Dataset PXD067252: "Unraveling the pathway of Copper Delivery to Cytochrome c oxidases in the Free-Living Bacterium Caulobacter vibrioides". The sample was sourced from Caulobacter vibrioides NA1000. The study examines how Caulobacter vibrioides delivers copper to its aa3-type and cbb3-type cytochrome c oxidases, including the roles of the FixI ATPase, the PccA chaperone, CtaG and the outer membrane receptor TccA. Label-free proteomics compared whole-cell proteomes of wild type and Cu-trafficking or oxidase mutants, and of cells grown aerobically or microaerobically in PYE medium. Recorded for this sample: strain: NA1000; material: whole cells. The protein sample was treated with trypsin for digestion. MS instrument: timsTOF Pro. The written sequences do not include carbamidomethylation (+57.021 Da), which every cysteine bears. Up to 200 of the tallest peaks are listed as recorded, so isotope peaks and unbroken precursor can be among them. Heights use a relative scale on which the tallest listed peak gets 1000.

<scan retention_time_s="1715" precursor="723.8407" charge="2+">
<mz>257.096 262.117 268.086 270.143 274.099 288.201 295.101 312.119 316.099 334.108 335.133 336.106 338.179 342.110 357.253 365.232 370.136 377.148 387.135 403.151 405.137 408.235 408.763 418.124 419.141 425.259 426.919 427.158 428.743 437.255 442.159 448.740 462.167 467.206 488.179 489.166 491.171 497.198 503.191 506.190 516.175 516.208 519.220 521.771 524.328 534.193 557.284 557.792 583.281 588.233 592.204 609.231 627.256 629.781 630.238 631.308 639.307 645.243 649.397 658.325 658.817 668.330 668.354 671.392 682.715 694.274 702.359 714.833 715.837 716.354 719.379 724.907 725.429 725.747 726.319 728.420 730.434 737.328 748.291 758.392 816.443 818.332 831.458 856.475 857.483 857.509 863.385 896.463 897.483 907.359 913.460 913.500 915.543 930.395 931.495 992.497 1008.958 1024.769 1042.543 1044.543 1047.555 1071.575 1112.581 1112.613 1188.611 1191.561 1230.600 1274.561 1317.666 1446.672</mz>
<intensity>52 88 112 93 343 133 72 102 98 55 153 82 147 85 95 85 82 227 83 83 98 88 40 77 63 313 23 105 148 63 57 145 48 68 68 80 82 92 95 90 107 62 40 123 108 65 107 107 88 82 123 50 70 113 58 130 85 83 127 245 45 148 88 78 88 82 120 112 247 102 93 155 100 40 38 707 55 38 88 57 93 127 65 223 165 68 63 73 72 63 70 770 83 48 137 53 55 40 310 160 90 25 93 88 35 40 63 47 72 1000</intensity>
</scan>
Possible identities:
1. MSDAEGQGFVHLR	99%
Mods: none | Elemental formula: C61H95N19O20S | Theoretical neutral mass: 1445.6721 Da | Precursor mass error: -3.7 ppm | Intensity explained: 44% | Bond coverage: 10 of 12 | From protein: DNA polymerase III subunit alpha (dnaE1, B8GWS6) | Position in protein: 1-13 | Species: Caulobacter vibrioides | Observed mass: 1445.667 Da | Order not fixed by the main ion series: S2-D3, L12-R13
Ions assigned: 288.201 [y2] | 316.099 [b3-H2O] | 334.108 [b3] | 377.148 [a4] | 387.135 [b4-H2O] | 405.137 [b4] | 408.235 [y3-NH3] | 425.259 [y3] | 428.743 [y7 2+] | 448.740 [y8-NH3 2+] | 506.190 [a5] | 516.175 [b5-H2O] | 521.771 [y9 2+] | 524.328 [y4] | 534.193 [b5] | 557.284 [y10 2+] | 658.325 [y12 2+] | 671.392 [y5] | 714.833 [p-H2O 2+] | 728.420 [y6] | 856.475 [y7] | 857.483 [y7 iso1] | 896.463 [y8-NH3] | 913.500 [y8] | 1042.543 [y9] | 1446.672 [p]